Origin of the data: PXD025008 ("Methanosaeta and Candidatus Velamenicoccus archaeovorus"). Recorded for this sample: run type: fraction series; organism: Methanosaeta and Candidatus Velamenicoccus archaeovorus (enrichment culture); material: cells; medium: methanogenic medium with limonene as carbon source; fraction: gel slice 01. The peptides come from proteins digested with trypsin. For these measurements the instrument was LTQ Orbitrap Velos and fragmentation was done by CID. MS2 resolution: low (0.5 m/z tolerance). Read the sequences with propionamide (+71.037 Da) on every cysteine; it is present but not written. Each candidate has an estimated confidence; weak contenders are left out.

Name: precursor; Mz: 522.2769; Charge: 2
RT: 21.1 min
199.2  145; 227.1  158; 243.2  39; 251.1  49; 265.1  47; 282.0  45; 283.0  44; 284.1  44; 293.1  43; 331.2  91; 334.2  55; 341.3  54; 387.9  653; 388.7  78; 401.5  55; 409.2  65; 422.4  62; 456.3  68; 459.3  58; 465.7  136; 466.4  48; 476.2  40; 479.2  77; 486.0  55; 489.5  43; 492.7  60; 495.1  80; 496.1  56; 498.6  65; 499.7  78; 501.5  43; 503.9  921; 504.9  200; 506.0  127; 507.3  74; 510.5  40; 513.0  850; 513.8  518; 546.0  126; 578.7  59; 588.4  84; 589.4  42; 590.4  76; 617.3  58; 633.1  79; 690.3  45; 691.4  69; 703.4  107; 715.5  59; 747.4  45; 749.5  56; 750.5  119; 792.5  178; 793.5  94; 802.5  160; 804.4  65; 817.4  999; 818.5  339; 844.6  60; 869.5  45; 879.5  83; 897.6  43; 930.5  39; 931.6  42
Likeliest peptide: ILNDEQGVR
Est. probability: 0.99
Mods: none
Precursor error: -1.4 ppm
Explained intensity: 38%
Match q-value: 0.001
Measured neutral mass: 1042.539 Da
Residues whose order the peaks leave open: G7-V8
Peak assignments: 199.2 is a(2), 227.1 is b(2), 331.2 is y(3), 341.3 is b(3), 456.3 is b(4), 459.3 is y(4), 465.7 is y(8)^2+, 513.0 is precursor-H2O^2+, 588.4 is y(5), 589.4 is y(5) 13C, 703.4 is y(6), 817.4 is y(7), 818.5 is y(7) 13C, 869.5 is b(8), 930.5 is y(8)